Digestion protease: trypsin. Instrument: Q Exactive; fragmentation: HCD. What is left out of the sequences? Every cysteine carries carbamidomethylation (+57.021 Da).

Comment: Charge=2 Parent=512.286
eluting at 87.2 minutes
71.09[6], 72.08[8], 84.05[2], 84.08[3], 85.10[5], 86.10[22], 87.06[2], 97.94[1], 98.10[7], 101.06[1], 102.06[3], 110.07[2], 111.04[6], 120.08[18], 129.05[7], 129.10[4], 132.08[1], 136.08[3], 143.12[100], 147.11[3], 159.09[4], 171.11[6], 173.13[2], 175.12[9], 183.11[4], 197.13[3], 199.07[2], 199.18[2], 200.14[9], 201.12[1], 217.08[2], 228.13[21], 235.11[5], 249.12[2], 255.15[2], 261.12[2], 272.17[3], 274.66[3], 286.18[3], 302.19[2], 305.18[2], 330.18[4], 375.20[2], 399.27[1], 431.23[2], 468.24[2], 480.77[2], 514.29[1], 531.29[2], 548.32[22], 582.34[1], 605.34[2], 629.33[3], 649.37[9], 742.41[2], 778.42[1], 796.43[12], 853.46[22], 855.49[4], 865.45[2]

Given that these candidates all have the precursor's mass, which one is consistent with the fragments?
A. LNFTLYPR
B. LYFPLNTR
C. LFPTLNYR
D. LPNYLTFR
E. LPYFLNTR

Final answer: A, LNFTLYPR.

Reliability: almost certain, 99%
Annotation: 86.10 = L/I immonium; 548.32 = y4; 228.13 = b2; 120.08 = F immonium; 796.43 = y6; 649.37 = y5; 175.12 = y1; 200.14 = a2; 274.66 = y4^2; 136.08 = Y immonium; 272.17 = y2; 531.29 = y4-NH3; 375.20 = b3; 255.15 = y2-NH3; 87.06 = N immonium; 778.42 = y6-H2O